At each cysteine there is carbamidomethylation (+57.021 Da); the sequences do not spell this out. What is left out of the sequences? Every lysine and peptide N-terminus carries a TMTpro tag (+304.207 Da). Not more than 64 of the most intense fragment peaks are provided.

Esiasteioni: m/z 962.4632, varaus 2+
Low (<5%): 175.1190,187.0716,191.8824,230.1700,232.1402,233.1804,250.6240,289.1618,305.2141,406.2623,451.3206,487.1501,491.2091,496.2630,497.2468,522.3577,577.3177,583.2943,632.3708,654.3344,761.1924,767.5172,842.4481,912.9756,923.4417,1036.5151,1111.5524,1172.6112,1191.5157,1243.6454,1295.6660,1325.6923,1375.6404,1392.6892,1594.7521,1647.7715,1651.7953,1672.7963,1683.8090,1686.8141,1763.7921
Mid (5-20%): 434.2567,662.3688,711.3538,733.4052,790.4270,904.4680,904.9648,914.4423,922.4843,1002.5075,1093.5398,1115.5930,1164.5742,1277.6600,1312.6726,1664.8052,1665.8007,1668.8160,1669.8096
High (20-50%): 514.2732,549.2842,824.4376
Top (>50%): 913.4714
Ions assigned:
- y1 +R, 175.1190
- y2 +G, 232.1402
- y3 +G, 289.1618
- y5 +PQ, 514.2732
- y12, 1191.5157
- y14 +LA, 1375.6404
- b1 +E, 434.2567
- b2 +D, 549.2842
- b3 +L, 662.3688
- b4 +A, 733.4052
- b5 +G, 790.4270
- b7 +PD, 1002.5075
- b8 +I, 1115.5930
- b9 +G, 1172.6112
- b10 +A, 1243.6454
- y5-17, 497.2468
- y6-98, 583.2943
- y7-98, 654.3344
- y8-98, 711.3538
- y9-98, 824.4376
- y11-98, 1036.5151
- y12-98, 1093.5398
- y13-98, 1164.5742
- y14-98, 1277.6600
- y15-98, 1392.6892
- b11-98, 1312.6726
- a1, 406.2623
- prec-98^2, 913.4714
- cleaved tag, 305.2141
Candidate: EDLAGPDIGAS(ph)PQGGR
Chance of being right: 99%
Elemental formula: C71[13C]7H128N21[15N]2O31P
Matched intensity: 68%
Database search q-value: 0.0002
Protein: Ras-specific guanine nucleotide-releasing factor RalGPS2 (Ralgps2, Q9ERD6)
Protein positions: 298-313
Organism: Mus musculus
Observed mass: 1922.912 Da
Residues the ladder does not order: P6-D7, P12-Q13

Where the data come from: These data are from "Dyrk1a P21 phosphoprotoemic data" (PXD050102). Sample species: Mus musculus. Recorded for this sample: material: whole brain; time: postnatal day 21; extract: phosphopeptide immunoaffinity enrichment. Peptides were generated by digestion with trypsin. Acquired on Orbitrap Fusion with HCD.